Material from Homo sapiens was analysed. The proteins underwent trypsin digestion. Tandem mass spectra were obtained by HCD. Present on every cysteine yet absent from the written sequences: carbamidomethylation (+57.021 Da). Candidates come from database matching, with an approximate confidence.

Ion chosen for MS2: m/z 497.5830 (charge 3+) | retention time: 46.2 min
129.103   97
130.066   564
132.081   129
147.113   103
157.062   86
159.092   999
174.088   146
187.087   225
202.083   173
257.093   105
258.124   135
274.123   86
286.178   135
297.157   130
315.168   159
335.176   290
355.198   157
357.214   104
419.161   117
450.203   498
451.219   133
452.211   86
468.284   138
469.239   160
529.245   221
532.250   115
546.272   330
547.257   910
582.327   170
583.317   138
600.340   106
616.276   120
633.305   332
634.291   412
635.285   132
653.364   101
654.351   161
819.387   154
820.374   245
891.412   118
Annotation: 147.113 [y1 +K] | 335.176 [y3 +GM] | 450.203 [y4 +N(+0.98)] | 547.257 [y5 +P] | 634.291 [y6 +S] | 820.374 [y7 +W] | 891.412 [y8 +A] | 202.083 [b2 +NS] | 315.168 [b3 +I] | 600.340 [b6 +TAL] | 129.103 [y1-H2O] | 616.276 [y6-H2O] | 297.157 [b3-H2O] | 469.239 [b5-H2O] | 582.327 [b6-H2O] | 653.364 [b7-H2O] | 654.351 [b7-NH3] | 174.088 [a2] | 258.124 [int AW] | 286.178 [int ITA] | 357.214 [int TALA] | 159.092 [immonium W]
Putative peptide: NSITALAWSPN(+0.98)GMK [high]
Formula: C65H103N17O21S | Theoretical neutral mass: 1489.7235 Da | Precursor error: +2.4 ppm | Matched intensity: 63% | Backbone bonds with an ion: 9 of 13 | Protein match: Tectonin beta-propeller repeat-containing protein 2 (TECPR2, O15040) | Species: Homo sapiens | Measured neutral mass: 1489.727 Da | Residues whose order the peaks leave open: N1-S2, T4-L6, G12-M13